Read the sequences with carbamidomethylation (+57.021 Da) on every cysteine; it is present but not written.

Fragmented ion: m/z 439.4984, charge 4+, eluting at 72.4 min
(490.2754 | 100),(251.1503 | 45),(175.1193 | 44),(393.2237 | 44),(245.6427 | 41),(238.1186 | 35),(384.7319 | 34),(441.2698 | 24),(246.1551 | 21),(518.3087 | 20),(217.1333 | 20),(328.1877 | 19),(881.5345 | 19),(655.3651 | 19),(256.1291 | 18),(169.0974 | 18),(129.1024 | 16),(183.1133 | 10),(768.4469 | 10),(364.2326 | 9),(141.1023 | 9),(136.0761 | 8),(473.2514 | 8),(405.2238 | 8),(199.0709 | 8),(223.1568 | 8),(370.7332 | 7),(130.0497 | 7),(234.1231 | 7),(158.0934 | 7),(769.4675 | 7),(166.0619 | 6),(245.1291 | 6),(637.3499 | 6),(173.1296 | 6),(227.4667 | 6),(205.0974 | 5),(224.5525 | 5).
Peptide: LHLPGHLIPASEPFAR, 99%
Modified residues: none | Error: +1.0 ppm | Bonds covered: 10 of 15 | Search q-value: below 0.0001 | From protein: Transcriptional regulator, LysR family (Pden_1904, A1B3A5) | Residues: 207-222 | Protein's organism: Paracoccus denitrificans | Precursor neutral mass: 1753.964 Da
Peak identities:
141.1023: internal PA-CO
158.0934: y1-NH3
169.0974: internal PA
175.1193: y1
217.1333: internal PF-CO
223.1568: a2
238.1186: internal PAS-H2O
245.1291: internal PF
245.6427: y4 2+
246.1551: y2
251.1503: b2
256.1291: internal PAS
328.1877: b6 2+
364.2326: b3
384.7319: b7 2+
393.2237: y3
405.2238: internal HLPG
441.2698: b8 2+
473.2514: y4-NH3
490.2754: y4
518.3087: b5
637.3499: b6-H2O
655.3651: b6
768.4469: b7
881.5345: b8

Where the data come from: The sample comes from Paracoccus denitrificans PD1222. The study asks how marine Proteobacteria assimilate glyoxylate derived from glycolate, and proposes the β-hydroxyaspartate cycle. The proteome of Paracoccus denitrificans grown on glycolate was compared with growth on succinate, with four replicate cultures per carbon source. Conditions of this sample: strain: PD1222; material: cells; time: mid-exponential phase; extract: SDS lysate, tryptic peptides (SP3). Digestion enzyme: trypsin. The mass spectrometer used for acquisition was Q Exactive.